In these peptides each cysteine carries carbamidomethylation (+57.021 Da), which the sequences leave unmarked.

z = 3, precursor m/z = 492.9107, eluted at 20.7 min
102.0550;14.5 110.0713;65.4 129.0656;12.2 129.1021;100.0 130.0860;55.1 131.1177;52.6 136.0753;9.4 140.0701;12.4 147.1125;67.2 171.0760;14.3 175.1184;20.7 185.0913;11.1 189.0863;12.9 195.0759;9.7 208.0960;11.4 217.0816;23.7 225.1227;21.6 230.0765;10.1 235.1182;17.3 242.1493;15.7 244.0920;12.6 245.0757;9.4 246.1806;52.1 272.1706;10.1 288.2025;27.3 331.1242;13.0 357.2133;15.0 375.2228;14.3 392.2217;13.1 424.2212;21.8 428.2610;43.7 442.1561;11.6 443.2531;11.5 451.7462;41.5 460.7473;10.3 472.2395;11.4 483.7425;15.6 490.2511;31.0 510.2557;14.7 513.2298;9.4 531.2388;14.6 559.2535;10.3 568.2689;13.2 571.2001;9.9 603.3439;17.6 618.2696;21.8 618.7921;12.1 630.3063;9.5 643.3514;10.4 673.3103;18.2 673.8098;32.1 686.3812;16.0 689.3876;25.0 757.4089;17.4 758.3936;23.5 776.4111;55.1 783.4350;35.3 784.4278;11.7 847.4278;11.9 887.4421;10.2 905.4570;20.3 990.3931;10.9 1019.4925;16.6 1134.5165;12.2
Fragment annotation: 147.1125 [y1] | 246.1806 [y2] | 375.2228 [y3] | 490.2511 [y4] | 689.3876 [y6] | 776.4111 [y7] | 905.4570 [y8] | 1019.4925 [y9] | 510.2557 [y9²⁺] | 1134.5165 [y10] | 242.1493 [b2] | 129.1021 [y1-H2O] | 130.0860 [y1-NH3] | 357.2133 [y3-H2O] | 472.2395 [y4-H2O] | 758.3936 [y7-H2O] | 887.4421 [y8-H2O] | 559.2535 [y10-NH3²⁺] | 673.3103 [y12-H2O²⁺] | 673.8098 [y12-NH3²⁺] | 225.1227 [b2-NH3] | 331.1242 [int(TDN)] | 102.0550 [Imm-E]
Assignment: IQTDNESAKDEVK
Assignment confidence: firm, 99%
Also possible: n/a
Chemical formula: C60H101N17O26; Stretches of unproven order: I1-Q2, A8-K9

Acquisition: Taxon: Mytilus edulis. The sample: material: digestive gland mitochondria; extract: phosphoprotein enrichment; treatment: normoxic control. Digestion protease: trypsin. Instrument of acquisition: Q Exactive.